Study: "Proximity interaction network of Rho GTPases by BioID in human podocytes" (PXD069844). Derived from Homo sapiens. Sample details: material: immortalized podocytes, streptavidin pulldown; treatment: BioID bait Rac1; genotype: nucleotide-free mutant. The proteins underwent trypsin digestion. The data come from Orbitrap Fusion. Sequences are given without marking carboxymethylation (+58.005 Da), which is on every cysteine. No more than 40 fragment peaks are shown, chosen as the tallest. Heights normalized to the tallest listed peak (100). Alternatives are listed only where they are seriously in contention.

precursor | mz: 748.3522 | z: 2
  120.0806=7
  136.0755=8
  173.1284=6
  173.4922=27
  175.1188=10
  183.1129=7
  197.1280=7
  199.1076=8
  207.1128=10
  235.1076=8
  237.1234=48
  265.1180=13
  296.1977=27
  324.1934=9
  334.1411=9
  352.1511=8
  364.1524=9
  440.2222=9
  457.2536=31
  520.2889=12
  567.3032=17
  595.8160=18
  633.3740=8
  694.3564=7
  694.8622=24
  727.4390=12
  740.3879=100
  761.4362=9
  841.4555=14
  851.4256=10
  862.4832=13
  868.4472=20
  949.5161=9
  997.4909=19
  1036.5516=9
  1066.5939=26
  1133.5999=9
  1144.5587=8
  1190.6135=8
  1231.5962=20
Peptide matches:
1. TYSFEQPWPNAR - 0.99
Molecular formula: C69H94N18O20
Monoisotopic mass: 1494.6892 Da
Mass error: +0.4 ppm
Bond coverage: 7 of 11
Protein match: Partitioning defective 3 homolog (PARD3, Q8TEW0)
Species: Homo sapiens
Neutral mass: 1494.690 Da
Order taken from the database: T1-Y2, P7-W8, P9-A11
Peak labels: {"120.08": "immonium F", "136.08": "immonium Y", "175.12": "y1", "207.11": "int SF-CO", "235.11": "int SF", "237.12": "a2", "265.12": "b2", "334.14": "b3-H2O", "352.15": "b3", "364.15": "int SFE", "457.25": "y4", "740.39": "y6", "851.43": "y7-NH3", "868.45": "y7", "997.49": "y8", "1144.56": "y9", "1231.60": "y10"}